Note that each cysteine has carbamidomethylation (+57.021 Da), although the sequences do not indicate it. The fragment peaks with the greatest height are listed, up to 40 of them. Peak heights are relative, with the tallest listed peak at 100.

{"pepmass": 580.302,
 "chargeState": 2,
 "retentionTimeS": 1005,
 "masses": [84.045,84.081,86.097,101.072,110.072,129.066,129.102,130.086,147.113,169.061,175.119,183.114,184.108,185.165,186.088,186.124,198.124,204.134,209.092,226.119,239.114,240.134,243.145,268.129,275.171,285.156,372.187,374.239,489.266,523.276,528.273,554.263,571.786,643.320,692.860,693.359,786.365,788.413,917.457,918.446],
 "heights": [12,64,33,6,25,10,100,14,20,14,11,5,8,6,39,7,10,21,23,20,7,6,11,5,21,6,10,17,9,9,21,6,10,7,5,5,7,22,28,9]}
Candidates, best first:
#1 NKEDAIDVAGK (0.99)
Modifications: none | Calculated monoisotopic mass: 1158.5881 Da | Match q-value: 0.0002 | Neutral mass: 1158.589 Da | Residues whose order the peaks leave open: D4-I6
Ions assigned: Imm-E-H2O 84.045; Imm-K-NH3 84.081; Imm-L/I 86.097; y1-H2O 129.102; y1-NH3 130.086; y1 147.113; y2-H2O 186.124; y2 204.134; b2-NH3 226.119; b2 243.145; y3 275.171; b3 372.187; y4 374.239; y5 489.266; y10(2+) 523.276; precursor-NH3(2+) 571.786; b7 786.365; y8 788.413; y9 917.457

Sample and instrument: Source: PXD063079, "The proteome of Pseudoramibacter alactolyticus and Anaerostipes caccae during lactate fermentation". The study covers Anaerostipes caccae and Pseudoramibacter alactolyticus. Conditions of this sample: material: cells; time: mid-exponential phase. The peptides result from digestion with trypsin. Peptides were fragmented with HCD and the spectra were recorded on Q Exactive.